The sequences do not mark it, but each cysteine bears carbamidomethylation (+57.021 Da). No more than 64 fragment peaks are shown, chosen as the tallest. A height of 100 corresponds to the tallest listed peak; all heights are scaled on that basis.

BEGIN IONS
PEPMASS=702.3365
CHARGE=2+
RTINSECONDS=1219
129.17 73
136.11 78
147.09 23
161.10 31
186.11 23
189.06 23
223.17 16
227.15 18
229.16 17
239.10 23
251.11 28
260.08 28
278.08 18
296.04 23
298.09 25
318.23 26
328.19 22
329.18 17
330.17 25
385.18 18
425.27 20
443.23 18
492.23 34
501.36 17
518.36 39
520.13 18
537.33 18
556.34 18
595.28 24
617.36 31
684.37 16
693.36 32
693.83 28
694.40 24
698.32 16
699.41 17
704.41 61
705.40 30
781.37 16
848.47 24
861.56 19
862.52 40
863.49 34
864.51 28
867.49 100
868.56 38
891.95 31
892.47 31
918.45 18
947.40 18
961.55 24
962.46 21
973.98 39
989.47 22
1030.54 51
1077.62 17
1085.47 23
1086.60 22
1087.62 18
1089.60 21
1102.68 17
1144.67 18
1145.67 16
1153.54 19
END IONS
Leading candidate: GMANYYSVTVNGK, 0.99
Modifications: none; Bond coverage: 9 of 12; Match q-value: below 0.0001; Residues whose order the peaks leave open: G1-M2, T9-V10, N11-G12
Ion assignments:
y1: 147.09
y3: 318.23
y5: 518.36
y6: 617.36
y7: 704.41
y8: 867.49
y9: 1030.54
y10: 1144.67
b2: 189.06
b3: 260.08
b5: 537.33
y1-H2O: 129.17
y2-H2O: 186.11
b5-NH3: 520.13
a2: 161.10
p-H2O²⁺: 693.36
immonium Y: 136.11
y7 13C: 705.40
y8 13C: 868.56
y10 13C: 1145.67

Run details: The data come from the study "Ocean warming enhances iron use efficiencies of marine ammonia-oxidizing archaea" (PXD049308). The sample was sourced from Nitrosopumilus maritimus SCM1. Cleavage enzyme: trypsin. The mass spectrometer used for acquisition was Orbitrap Fusion. Expect fragment mass errors of up to 0.5 m/z.